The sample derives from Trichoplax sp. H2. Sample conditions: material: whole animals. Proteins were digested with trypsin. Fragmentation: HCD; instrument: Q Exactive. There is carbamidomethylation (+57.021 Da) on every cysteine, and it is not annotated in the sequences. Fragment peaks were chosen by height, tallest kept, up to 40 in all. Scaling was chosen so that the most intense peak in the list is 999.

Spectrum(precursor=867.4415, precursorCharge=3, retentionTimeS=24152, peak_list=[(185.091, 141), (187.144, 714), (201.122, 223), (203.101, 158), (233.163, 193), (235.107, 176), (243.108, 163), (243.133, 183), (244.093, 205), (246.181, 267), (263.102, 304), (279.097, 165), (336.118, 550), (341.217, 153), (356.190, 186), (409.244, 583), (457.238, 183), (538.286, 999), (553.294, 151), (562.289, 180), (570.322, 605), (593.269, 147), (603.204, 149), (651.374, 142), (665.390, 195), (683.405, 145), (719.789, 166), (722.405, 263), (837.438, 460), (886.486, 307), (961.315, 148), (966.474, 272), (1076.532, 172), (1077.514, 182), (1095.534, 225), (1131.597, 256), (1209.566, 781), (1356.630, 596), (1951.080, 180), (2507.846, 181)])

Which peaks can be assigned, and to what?
246.18 -> y2, 409.24 -> y3, 538.29 -> y4, 651.37 -> y5, 722.41 -> y6, 837.44 -> y7, 966.47 -> y8, 1209.57 -> y10, 1356.63 -> y11, 457.24 -> b4, 570.32 -> b5, 683.41 -> b6, 1131.60 -> b10, 1076.53 -> y9-H2O, 1077.51 -> y9-NH3, 553.29 -> b5-NH3, 665.39 -> b6-H2O, 187.14 -> a2, 235.11 -> internal FD-CO, 243.11 -> internal QN, 243.13 -> internal IE, 244.09 -> internal DQ, 263.10 -> internal FD, 279.10 -> internal DY, 336.12 -> internal DYG, 341.22 -> internal NLL, 356.19 -> internal IQN

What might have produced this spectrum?
TIQNLLIDYGLFDQEDAIEYVK (confidence 99%)

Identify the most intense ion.
That's y4 at m/z 538.286, in other words the last 4 residues (EYVK), charge 1+.

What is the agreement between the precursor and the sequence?
Theoretical m/z 867.4425; mass error -1.2 ppm.

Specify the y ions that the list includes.
y2, y3, y4, y5, y6, y7, y8, y10 and y11.